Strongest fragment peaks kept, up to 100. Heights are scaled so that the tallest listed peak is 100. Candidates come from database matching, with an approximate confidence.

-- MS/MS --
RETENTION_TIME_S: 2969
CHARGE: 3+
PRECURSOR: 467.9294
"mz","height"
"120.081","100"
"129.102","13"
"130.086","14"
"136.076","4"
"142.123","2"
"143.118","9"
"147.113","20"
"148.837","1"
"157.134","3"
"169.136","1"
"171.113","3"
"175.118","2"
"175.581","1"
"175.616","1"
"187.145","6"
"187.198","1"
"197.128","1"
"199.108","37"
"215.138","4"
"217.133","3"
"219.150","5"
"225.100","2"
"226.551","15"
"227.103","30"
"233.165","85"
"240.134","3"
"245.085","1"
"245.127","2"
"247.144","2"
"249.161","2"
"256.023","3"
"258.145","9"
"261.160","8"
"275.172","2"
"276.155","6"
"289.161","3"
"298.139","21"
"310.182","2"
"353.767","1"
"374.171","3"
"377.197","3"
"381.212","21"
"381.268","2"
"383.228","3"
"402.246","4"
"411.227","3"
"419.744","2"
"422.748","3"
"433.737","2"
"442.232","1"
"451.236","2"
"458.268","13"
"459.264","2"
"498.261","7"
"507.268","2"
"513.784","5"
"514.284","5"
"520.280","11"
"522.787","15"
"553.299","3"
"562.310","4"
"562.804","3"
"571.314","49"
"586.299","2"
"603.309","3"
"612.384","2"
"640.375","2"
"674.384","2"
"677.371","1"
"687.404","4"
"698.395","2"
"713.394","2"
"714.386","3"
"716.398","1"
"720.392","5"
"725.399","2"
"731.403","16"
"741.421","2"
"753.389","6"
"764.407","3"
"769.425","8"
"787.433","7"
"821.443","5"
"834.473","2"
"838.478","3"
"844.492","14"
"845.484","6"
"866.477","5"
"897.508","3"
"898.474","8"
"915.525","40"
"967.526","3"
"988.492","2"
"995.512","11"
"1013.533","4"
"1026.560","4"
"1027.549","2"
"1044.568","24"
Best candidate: FLPEAIGREIEK
Confidence in the match: 0.50
Other candidates: FIPEAIGREIEK - 0.50
Mass alone cannot separate the I and L versions.
Precursor neutral mass: 1400.766 Da
Fragment annotation, taking the likeliest candidate: imm(F) at 120.081; y1-H2O at 129.102; y1-NH3 at 130.086; internal IG-CO at 143.118; y1 at 147.113; internal IG at 171.113; internal PE-CO at 199.108; internal PE at 227.103; a2 at 233.165; y2-H2O at 258.145; b2 at 261.160; y2 at 276.155; internal PEA at 298.139; y10(3+) at 381.212; internal LPEA at 411.227; y7(2+) at 422.748; y8(2+) at 458.268; b9(2+) at 507.268; y9-H2O(2+) at 513.784; y9-H2O(2+) iso1 at 514.284; y9(2+) at 522.787; y10-H2O(2+) at 562.310; y10-NH3(2+) at 562.804; y10(2+) at 571.314; y5 at 674.384; y6-H2O at 713.394; y6-NH3 at 714.386; y6 at 731.403; y7 at 844.492; b8-H2O at 866.477; y8-H2O at 897.508; y8 at 915.525; b9 at 1013.533; y9-H2O at 1026.560; y9-NH3 at 1027.549; y9 at 1044.568

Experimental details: This sample is of Fomitopsis pinicola origin. The digesting enzyme was trypsin. Data acquired on Orbitrap Exploris 480.